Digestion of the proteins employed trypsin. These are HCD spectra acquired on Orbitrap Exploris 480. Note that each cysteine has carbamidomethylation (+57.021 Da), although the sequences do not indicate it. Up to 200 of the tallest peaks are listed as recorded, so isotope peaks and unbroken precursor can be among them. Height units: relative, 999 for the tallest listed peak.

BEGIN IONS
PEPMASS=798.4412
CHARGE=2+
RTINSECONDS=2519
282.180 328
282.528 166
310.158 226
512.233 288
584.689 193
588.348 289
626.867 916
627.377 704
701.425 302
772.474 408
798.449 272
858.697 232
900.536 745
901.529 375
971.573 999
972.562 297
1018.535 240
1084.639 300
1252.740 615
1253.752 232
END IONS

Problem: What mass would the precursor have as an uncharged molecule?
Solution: By the relation M = (m/z − 1.00728) × 2, M is 1594.868 Da.

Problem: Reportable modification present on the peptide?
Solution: No, none.

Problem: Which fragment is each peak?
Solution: 588.35 y5, 701.43 y6 +L, 772.47 y7 +A, 900.54 y8 +Q, 971.57 y9 +A, 1084.64 y10 +L, 1252.74 y12 +PA, 626.87 y12^2+, 512.23 b5, 282.18 internal LPA, 1253.75 y12 isotope

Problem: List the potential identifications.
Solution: DDLPALAQALAQTLR 0.99

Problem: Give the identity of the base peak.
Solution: The peak at m/z 971.573 is assigned to y9, which represents the last 9 residues (AQALAQTLR), charge 1+.

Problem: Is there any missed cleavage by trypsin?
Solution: Zero.